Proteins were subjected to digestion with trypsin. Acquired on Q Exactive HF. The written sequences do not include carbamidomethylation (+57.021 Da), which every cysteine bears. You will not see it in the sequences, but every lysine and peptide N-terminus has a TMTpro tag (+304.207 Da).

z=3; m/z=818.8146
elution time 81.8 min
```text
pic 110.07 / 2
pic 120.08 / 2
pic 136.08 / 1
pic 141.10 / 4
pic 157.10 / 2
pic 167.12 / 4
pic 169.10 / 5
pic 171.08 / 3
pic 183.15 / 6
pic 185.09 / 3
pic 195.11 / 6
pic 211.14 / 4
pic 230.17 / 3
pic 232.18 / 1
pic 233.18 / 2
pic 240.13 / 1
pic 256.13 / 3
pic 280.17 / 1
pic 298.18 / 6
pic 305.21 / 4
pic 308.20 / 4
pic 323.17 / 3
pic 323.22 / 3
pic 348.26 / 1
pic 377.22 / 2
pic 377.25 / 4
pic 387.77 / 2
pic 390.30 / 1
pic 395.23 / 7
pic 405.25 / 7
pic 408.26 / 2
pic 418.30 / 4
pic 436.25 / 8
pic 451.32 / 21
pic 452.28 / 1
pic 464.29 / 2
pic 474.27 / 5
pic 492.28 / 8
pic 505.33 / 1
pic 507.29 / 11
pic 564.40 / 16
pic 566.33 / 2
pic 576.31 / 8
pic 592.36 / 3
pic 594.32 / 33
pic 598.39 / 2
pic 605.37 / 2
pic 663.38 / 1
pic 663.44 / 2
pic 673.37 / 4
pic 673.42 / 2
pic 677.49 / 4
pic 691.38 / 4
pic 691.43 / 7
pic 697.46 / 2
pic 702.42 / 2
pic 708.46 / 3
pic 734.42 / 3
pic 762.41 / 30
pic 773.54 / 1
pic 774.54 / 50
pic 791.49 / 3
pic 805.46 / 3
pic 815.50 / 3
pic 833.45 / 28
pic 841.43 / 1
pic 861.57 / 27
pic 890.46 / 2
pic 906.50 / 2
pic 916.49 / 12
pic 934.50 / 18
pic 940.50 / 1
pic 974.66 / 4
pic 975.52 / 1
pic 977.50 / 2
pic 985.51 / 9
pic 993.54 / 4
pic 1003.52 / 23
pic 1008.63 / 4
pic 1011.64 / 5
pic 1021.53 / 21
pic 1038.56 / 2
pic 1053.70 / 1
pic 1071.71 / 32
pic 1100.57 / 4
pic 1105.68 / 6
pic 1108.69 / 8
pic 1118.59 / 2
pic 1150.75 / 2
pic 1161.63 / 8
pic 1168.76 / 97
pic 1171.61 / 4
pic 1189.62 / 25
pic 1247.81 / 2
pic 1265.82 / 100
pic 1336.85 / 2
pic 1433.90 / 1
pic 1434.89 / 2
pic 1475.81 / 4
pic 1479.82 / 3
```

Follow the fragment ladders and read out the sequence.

The precursor is at m/z 818.8146, its charge is 3+, and its neutral mass is 2453.422 Da.

Stepping through the y ions from the C-terminus, beginning from water plus a proton (19.018):
y1 451.32: +432.30 = K(+304.21)
y2 564.40: +113.08 = L/I
y3 677.49: +113.09 = L/I
y4 774.54: +97.05 = P
y5 861.57: +87.03 = S
y6 974.66: +113.09 = L/I
y7 1071.71: +97.05 = P
y8 1168.76: +97.05 = P
y9 1265.82: +97.06 = P
y10 1336.85: +71.03 = A
y11 1433.90: +97.05 = P
Whole peptide (MH+) minus the last y ion: 1020.53 = a stretch that the mass alone does not identify

b series, N-terminal residue first, counted from a proton (1.007):
b1 436.25: +435.24 = M with the terminal +304.21
b2 507.29: +71.04 = A
b3 594.32: +87.03 = S
b4 691.38: +97.06 = P
b5 762.41: +71.03 = A
b6 833.45: +71.04 = A
b7 934.50: +101.05 = T
b8 1021.53: +87.03 = S
b9 1118.59: +97.06 = P
b10 1189.62: +71.03 = A

matched_peptide = MASPAATSPAPPPISPIIK; calculated_mass = 2453.421 Da. The ladders do not distinguish L from I.

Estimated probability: 99%
Annotation: 141.10: internal PA-CO | 157.10: internal SP-CO | 167.12: internal PP-CO | 169.10: internal PA | 183.15: internal PI-CO | 185.09: internal SP | 195.11: internal PP | 211.14: internal PI | 240.13: internal PAA | 256.13: internal ASP | 280.17: internal PIS-H2O | 298.18: internal PIS | 305.21: whole tag | 308.20: internal PPI | 387.77: y4^2 | 395.23: internal PPIS | 405.25: internal PPPI | 408.26: a1 | 436.25: b1 | 451.32: y1 | 492.28: internal PPPIS | 507.29: b2 | 564.40: y2 | 566.33: a3 | 576.31: b3-H2O | 594.32: b3 | 605.37: internal PPISPI | 663.38: a4 | 673.37: b4-H2O | 677.49: y3 | 691.38: b4 | 708.46: y11-H2O^2 | 734.42: a5 | 762.41: b5 | 774.54: y4 | 805.46: a6 | 833.45: b6 | 861.57: y5 | 906.50: a7 | 916.49: b7-H2O | 934.50: b7 | 974.66: y6 | 993.54: a8 | 1003.52: b8-H2O | 1021.53: b8 | 1053.70: y7-H2O | 1071.71: y7 | 1100.57: b9-H2O | 1118.59: b9 | 1150.75: y8-H2O | 1161.63: a10 | 1168.76: y8 | 1171.61: b10-H2O | 1189.62: b10 | 1247.81: y9-H2O | 1265.82: y9 | 1336.85: y10 | 1433.90: y11